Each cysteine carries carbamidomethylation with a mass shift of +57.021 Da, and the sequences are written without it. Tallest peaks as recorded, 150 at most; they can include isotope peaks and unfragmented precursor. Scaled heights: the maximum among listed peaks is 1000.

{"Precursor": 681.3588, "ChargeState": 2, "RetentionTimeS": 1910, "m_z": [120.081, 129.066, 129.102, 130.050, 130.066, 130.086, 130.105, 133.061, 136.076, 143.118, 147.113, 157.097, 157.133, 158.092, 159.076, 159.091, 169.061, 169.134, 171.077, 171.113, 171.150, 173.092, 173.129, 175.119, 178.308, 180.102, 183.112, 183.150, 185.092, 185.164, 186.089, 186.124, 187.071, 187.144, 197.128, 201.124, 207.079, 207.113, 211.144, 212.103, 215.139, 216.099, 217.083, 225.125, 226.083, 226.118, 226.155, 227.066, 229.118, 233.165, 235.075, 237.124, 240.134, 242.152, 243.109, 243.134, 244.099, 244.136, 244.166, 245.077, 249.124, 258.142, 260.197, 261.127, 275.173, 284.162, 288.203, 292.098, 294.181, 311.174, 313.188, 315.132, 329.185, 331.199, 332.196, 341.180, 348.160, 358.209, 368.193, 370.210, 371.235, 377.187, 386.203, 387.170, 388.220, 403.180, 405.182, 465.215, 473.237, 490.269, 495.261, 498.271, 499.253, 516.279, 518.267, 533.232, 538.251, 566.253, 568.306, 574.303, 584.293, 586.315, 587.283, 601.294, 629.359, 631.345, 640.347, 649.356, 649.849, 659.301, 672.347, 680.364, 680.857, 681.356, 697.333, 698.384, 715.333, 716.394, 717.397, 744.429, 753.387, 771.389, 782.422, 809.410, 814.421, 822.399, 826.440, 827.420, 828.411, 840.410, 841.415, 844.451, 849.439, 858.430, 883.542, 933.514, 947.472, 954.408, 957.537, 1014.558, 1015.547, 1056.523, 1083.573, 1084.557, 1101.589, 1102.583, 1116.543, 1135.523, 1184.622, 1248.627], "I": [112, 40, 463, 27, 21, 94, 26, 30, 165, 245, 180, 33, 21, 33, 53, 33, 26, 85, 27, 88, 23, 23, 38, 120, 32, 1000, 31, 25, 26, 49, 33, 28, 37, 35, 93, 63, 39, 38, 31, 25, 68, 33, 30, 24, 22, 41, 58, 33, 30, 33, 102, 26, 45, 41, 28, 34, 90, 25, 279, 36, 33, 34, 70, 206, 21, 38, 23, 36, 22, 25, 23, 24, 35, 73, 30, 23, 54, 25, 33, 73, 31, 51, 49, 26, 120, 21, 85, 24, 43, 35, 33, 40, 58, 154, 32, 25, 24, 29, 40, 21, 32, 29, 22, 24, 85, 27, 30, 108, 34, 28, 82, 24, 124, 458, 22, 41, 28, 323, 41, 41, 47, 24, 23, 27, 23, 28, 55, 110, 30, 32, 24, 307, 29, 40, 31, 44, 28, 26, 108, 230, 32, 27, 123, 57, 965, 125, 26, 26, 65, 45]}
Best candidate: IM[Oxidation]SGLQSLQGSPK
Match confidence: very strong, 99%
Close rivals: none close
Chemical formula: C57H100N16O20S; Intensity explained: 60%; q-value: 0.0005
Assigned peaks: 147.113 -> y(1) | 244.166 -> y(2) | 331.199 -> y(3) | 388.220 -> y(4) | 516.279 -> y(5) | 629.359 -> y(6) | 716.394 -> y(7) | 844.451 -> y(8) | 957.537 -> y(9) | 1014.558 -> y(10) | 1101.589 -> y(11) | 1248.627 -> y(12) | 261.127 -> b(2) | 348.160 -> b(3) | 405.182 -> b(4) | 518.267 -> b(5) | 129.102 -> y(1)-H2O | 130.086 -> y(1)-NH3 | 226.155 -> y(2)-H2O | 313.188 -> y(3)-H2O | 370.210 -> y(4)-H2O | 498.271 -> y(5)-H2O | 499.253 -> y(5)-NH3 | 698.384 -> y(7)-H2O | 826.440 -> y(8)-H2O | 827.420 -> y(8)-NH3 | 1083.573 -> y(11)-H2O | 1084.557 -> y(11)-NH3 | 1184.622 -> y(12)-CH4SO | 197.128 -> b(2)-CH4SO | 284.162 -> b(3)-CH4SO | 341.180 -> b(4)-CH4SO | 387.170 -> b(4)-H2O | 377.187 -> a(4) | 490.269 -> a(5) | 649.356 -> parent-CH4SO++ | 672.347 -> parent-H2O++ | 681.356 -> parent++ | 143.118 -> internal GL-CO | 157.097 -> internal SP-CO | 158.092 -> internal QG-CO | 171.113 -> internal GL | 173.129 -> internal SL-CO | 183.112 -> internal SL-H2O | 185.092 -> internal SP | 186.089 -> internal QG | 201.124 -> internal SL | 207.079 -> internal M[Oxidation]S-CO | 216.099 -> internal QS | 235.075 -> internal M[Oxidation]S | 242.152 -> internal LQ | 292.098 -> internal M[Oxidation]SG | 311.174 -> internal LQS-H2O | 329.185 -> internal LQS | 386.203 -> internal SGLQ | 717.397 -> y(7) iso1 | 1102.583 -> y(11) iso1

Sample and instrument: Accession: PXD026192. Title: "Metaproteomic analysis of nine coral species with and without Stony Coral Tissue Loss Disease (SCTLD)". The sample: organism: Meandrina meandrites; material: coral nubbin (tissue with skeleton). Proteins were digested with trypsin. Spectra from Orbitrap Fusion Lumos.